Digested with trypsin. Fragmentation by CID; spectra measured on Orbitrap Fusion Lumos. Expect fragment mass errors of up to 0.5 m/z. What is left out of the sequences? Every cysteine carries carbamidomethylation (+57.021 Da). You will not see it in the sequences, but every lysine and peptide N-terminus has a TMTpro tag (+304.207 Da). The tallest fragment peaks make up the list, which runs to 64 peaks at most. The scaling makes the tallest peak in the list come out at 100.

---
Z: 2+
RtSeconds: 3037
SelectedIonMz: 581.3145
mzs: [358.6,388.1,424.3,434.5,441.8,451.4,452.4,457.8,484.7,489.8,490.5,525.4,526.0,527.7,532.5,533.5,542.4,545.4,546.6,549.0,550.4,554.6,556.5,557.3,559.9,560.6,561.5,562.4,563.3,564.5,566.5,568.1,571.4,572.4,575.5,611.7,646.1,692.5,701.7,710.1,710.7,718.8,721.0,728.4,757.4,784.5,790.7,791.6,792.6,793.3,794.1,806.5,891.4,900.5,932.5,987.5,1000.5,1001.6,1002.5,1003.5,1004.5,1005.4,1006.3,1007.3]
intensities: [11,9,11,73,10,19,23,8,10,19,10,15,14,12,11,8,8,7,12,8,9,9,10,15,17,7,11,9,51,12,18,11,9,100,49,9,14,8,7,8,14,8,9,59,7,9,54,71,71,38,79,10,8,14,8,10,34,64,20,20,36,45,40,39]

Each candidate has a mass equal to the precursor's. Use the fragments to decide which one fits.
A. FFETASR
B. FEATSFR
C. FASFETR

A

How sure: 95%
Assignments: 434.5 [y(4)], 563.3 [y(5)], 452.4 [b(1)], 728.4 [b(3)], 900.5 [b(5)], 987.5 [b(6)], 545.4 [y(5)-H2O], 424.3 [a(1)], 571.4 [a(2)], 572.4 [parent-H2O^2+], 564.5 [y(5) 13C]